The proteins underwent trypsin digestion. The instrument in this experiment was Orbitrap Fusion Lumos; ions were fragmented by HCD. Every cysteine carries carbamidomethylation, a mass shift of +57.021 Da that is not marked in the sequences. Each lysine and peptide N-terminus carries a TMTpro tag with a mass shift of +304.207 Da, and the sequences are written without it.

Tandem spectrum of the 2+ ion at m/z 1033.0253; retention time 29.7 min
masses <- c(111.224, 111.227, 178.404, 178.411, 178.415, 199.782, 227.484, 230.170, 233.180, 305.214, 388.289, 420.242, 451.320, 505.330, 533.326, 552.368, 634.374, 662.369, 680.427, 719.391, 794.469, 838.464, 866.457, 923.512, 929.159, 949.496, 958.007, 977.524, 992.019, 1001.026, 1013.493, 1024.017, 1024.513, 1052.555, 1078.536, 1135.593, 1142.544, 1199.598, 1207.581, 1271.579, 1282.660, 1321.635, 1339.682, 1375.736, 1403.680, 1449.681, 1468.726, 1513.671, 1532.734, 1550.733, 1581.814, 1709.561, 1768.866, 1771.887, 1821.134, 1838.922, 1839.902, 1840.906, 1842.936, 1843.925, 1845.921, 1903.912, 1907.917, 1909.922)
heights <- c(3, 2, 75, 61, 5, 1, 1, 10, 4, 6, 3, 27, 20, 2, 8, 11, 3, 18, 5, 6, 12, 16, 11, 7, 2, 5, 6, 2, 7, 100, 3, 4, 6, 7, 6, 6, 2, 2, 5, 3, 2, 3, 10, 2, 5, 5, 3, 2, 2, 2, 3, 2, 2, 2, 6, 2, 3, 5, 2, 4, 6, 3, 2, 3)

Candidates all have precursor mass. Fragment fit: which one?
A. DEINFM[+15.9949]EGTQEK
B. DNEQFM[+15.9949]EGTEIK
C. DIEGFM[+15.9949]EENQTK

(C)

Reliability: 0.99
Ion assignments: {"precursor-CH4SO++": 1001.026, "b1": 420.242, "y1": 451.320, "b3": 662.369, "a5": 838.464, "y4": 794.469, "y2": 552.368, "b5": 866.457, "y9-CH4SO": 1339.682, "b2": 533.326, "y5": 923.512, "y6": 1052.555, "precursor-NH3++": 1024.513, "y7-CH4SO": 1135.593, "intact tag": 305.214, "b4": 719.391, "b7-CH4SO": 1078.536, "b8-CH4SO": 1207.581, "y9": 1403.680, "b6-CH4SO": 949.496, "b10-CH4SO": 1449.681, "y3": 680.427, "precursor-H2O++": 1024.017, "b8": 1271.579, "y11-CH4SO": 1581.814, "a3": 634.374, "y10-CH4SO": 1468.726, "b6": 1013.493, "y8-CH4SO": 1282.660, "b7": 1142.544, "y7": 1199.598, "b10": 1513.671, "a2": 505.330, "b11-CH4SO": 1550.733, "y10": 1532.734}